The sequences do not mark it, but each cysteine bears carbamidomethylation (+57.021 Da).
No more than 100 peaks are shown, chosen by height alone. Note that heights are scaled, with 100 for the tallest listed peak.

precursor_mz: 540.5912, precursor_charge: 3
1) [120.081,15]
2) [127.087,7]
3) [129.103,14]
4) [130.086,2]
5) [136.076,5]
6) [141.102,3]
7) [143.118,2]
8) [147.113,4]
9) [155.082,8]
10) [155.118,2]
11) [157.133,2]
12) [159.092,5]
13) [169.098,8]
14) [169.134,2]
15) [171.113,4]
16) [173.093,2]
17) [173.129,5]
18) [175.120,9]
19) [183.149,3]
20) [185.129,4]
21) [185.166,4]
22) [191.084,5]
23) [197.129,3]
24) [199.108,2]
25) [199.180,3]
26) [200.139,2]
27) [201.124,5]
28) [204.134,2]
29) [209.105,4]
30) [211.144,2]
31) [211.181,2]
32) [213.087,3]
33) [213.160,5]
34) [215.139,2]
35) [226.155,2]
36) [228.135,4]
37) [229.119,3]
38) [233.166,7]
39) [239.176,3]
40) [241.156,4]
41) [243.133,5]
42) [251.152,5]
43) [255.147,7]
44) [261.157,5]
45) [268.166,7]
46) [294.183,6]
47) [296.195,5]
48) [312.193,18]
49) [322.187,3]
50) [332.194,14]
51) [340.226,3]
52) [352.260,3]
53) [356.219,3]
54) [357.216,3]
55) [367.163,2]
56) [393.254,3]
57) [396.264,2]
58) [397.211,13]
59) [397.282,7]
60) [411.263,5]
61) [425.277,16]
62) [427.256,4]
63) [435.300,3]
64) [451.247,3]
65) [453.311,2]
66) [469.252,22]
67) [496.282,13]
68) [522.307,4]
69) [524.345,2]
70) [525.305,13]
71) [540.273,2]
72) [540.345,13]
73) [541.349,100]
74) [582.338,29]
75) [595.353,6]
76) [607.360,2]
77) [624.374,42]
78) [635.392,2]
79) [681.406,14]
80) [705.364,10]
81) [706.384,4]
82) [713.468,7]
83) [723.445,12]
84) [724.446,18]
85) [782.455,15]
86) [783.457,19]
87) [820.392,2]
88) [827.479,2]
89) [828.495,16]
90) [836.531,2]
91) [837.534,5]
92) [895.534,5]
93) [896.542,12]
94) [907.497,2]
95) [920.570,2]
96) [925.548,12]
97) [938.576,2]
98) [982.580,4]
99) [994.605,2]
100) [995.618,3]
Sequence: LFWESHDPTQGFR, 90%
Mods: none | Molecular formula: C75H102N20O21 | Calculated mass: 1618.7528 Da | Cleavages seen: 5 of 12 | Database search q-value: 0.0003 | Taxon: Streptomyces rimosus | Stretches of unproven order: L1-F2, W3-H6, P8-G11
Assigned peaks:
- Imm-F, 120.081
- Imm-W, 159.092
- y1, 175.120
- a2, 233.166
- b2, 261.157
- y2, 322.187
- y6, 705.364
- y7, 820.392

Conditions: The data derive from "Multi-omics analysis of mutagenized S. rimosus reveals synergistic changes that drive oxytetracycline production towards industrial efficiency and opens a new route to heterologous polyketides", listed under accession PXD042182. Derived from Streptomyces rimosus subsp. rimosus. Conditions of this sample: material: cells. Digest: trypsin. The measurements were made on Q Exactive HF. Multiply charged fragments may be listed at their singly charged m/z, since the data were charge-deconvoluted.